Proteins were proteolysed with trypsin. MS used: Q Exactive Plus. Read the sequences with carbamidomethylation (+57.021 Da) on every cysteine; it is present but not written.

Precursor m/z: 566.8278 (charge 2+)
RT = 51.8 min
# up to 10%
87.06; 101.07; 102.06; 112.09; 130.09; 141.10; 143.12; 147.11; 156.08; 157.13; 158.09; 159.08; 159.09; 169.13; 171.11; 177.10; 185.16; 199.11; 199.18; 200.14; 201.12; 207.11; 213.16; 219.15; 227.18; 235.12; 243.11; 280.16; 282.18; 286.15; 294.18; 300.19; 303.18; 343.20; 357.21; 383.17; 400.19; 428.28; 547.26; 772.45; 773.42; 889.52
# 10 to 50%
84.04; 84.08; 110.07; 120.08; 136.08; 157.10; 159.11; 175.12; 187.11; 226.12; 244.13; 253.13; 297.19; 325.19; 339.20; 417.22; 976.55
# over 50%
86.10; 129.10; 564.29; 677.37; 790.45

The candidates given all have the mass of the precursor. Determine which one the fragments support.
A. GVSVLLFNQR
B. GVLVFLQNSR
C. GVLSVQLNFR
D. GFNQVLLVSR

Answer: A (GVSVLLFNQR). The counts of b and y ions that match are 11 for A, 3 for B, 5 for C and 2 for D.

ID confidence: secure
Assigned peaks:
m/z 84.04: immonium Q-NH3
m/z 86.10: immonium L/I
m/z 87.06: immonium N
m/z 101.07: immonium Q
m/z 112.09: immonium R-NH3
m/z 120.08: immonium F
m/z 129.10: a2
m/z 157.10: b2
m/z 158.09: y1-NH3
m/z 159.11: internal VS-CO
m/z 175.12: y1
m/z 185.16: internal VL-CO
m/z 187.11: internal VS
m/z 199.18: internal LL-CO
m/z 213.16: internal VL
m/z 226.12: b3-H2O
m/z 227.18: internal LL
m/z 243.11: internal NQ
m/z 244.13: b3
m/z 282.18: internal SVL-H2O
m/z 286.15: y2-NH3
m/z 300.19: internal SVL
m/z 303.18: y2
m/z 325.19: b4-H2O
m/z 343.20: b4
m/z 400.19: y3-NH3
m/z 417.22: y3
m/z 547.26: y4-NH3
m/z 564.29: y4
m/z 677.37: y5
m/z 773.42: y6-NH3
m/z 790.45: y6
m/z 889.52: y7
m/z 976.55: y8